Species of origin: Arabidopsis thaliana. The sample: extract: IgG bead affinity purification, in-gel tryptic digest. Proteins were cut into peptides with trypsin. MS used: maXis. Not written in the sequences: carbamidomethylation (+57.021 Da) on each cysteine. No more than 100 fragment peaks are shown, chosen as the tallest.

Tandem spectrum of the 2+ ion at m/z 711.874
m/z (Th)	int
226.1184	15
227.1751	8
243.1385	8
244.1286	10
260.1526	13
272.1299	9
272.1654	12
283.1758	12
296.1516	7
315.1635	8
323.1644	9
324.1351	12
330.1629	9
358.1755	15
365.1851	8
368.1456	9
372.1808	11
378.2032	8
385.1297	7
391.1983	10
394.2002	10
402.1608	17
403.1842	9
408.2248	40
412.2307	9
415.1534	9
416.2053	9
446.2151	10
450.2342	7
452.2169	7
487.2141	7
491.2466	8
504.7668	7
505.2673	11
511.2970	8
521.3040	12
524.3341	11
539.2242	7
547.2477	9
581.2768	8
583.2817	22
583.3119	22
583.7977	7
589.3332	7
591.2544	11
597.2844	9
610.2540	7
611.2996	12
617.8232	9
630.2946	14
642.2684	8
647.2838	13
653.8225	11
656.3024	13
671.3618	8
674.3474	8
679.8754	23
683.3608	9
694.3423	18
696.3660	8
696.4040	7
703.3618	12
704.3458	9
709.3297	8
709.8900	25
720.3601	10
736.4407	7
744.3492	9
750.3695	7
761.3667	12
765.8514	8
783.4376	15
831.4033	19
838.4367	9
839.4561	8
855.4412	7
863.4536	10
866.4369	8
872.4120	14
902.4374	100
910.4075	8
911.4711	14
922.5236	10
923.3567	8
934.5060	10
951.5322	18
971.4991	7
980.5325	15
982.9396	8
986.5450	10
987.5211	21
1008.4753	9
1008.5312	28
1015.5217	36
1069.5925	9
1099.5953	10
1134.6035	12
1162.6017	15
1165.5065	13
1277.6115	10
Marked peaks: 408.2248 -> y3; 521.3040 -> y4; 647.2838 -> b5; 831.4033 -> b7; 416.2053 -> b7^2; 902.4374 -> b8; 1015.5217 -> b9; 1162.6017 -> b10; 244.1286 -> y2-17; 391.1983 -> y3-17; 583.2817 -> b5-64; 696.3660 -> b6-64; 838.4367 -> b8-64; 951.5322 -> b9-64; 1134.6035 -> a10; 679.8754 -> p-64^2; 703.3618 -> p-17^2
Top candidate: RVM[Oxidation]EDIAAIFNK (90%)
Theoretical neutral mass: 1421.7337 Da
Matched intensity: 30%
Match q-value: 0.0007
Neutral mass: 1421.733 Da